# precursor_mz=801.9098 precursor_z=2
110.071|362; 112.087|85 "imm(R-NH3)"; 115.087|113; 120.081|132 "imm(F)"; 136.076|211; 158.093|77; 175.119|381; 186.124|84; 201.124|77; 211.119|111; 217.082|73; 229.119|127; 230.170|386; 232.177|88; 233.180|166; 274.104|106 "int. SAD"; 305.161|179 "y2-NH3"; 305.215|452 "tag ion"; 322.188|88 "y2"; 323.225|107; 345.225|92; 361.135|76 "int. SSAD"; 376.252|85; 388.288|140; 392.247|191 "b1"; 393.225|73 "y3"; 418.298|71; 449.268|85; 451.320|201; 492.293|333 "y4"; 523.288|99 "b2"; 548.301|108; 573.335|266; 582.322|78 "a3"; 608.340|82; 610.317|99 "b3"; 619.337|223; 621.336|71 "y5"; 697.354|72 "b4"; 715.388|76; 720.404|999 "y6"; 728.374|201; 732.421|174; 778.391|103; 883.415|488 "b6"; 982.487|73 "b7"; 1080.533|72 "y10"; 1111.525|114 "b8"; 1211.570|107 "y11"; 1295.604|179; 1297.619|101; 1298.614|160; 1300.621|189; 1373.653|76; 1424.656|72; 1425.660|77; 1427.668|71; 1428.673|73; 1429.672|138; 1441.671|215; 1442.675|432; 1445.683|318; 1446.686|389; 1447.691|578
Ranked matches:
- (+304.21)-SMSSADVEVARF: high, 99%
Chemical formula: C62[13C]7H112N16[15N]2O23S; Monoisotopic mass: 1601.8044 Da; Bonds covered: 9 of 11; Protein match: Isoform 5 of BAR/IMD domain-containing adapter protein 2 (BAIAP2, Q9UQB8-5); Residues: 509-520; Protein's organism: Homo sapiens; Precursor neutral mass: 1601.805 Da

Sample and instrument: Organism: Homo sapiens. Digest: trypsin. Measured on Orbitrap Exploris 480 (HCD).